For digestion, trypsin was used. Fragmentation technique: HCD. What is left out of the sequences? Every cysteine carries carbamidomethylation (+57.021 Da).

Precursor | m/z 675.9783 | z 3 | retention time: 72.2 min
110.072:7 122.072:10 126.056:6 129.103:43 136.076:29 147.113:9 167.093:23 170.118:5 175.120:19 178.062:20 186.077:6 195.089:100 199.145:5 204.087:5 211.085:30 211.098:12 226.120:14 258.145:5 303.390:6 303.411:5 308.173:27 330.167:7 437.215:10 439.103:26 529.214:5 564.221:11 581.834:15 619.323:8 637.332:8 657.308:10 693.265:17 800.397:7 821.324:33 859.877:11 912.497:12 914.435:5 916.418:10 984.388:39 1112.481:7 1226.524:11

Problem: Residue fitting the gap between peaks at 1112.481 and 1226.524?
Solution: For a gap of 114.043, the match is asparagine (N), with residue mass 114.043.

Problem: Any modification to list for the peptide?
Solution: No, nothing to report.

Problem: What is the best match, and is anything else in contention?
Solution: GHIESLYNKYQECNDR (prob. 0.99)

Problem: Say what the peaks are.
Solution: {"175.120": "y1", "564.221": "y4", "693.265": "y5", "821.324": "y6", "984.388": "y7", "1112.481": "y8", "1226.524": "y9", "859.877": "y13++", "916.418": "y14++", "195.089": "b2", "308.173": "b3", "437.215": "b4", "637.332": "b6", "800.397": "b7", "914.435": "b8", "619.323": "b6-H2O", "167.093": "a2", "330.167": "internal IES", "110.072": "H immonium", "136.076": "Y immonium"}

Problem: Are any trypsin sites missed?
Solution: Cleavage did not occur after K9; the total is 1.

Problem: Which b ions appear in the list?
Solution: b2, b3, b4, b6, b7 and b8.